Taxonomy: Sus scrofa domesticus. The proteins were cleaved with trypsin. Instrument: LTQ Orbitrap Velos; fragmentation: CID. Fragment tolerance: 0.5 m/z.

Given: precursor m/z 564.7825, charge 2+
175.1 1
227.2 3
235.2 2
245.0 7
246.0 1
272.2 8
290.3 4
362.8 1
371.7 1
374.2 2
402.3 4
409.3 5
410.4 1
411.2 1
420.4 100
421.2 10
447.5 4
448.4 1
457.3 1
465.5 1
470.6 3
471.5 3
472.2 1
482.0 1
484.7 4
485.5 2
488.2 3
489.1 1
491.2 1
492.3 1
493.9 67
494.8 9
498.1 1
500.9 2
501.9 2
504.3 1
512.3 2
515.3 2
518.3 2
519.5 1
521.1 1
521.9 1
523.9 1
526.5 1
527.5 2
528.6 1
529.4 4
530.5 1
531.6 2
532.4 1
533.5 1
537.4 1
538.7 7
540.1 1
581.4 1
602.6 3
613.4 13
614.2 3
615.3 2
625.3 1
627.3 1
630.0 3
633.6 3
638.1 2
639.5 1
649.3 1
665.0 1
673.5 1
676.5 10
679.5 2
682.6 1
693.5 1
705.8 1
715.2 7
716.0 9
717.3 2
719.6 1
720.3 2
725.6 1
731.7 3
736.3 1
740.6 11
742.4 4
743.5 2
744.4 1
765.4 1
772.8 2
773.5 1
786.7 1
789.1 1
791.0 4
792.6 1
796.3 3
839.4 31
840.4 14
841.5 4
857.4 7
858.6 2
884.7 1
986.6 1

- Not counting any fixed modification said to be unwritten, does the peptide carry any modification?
  No, there is none to report.

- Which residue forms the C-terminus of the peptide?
  Arginine, symbol R.

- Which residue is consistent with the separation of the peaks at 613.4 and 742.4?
  The gap amounts to 129.0; the matching residue is glutamate (E) at residue mass 129.0.

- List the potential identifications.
  AAFPEGFHPR, 0.99

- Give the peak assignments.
  409.3 → y3
613.4 → y5
742.4 → y6
839.4 → y7
420.4 → y7^2
493.9 → y8^2
529.4 → y9^2
290.3 → b3
857.4 → b8
488.2 → a5
410.4 → y3 iso1
614.2 → y5 iso1
743.5 → y6 iso1
840.4 → y7 iso1
858.6 → b8 iso1

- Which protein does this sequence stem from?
  Hormone-sensitive lipase (LIPE, Q68J42), residues 636 to 645; number of other genes with the same peptide: 7.

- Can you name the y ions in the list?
  y3, y5, y6, y7, y8 and y9.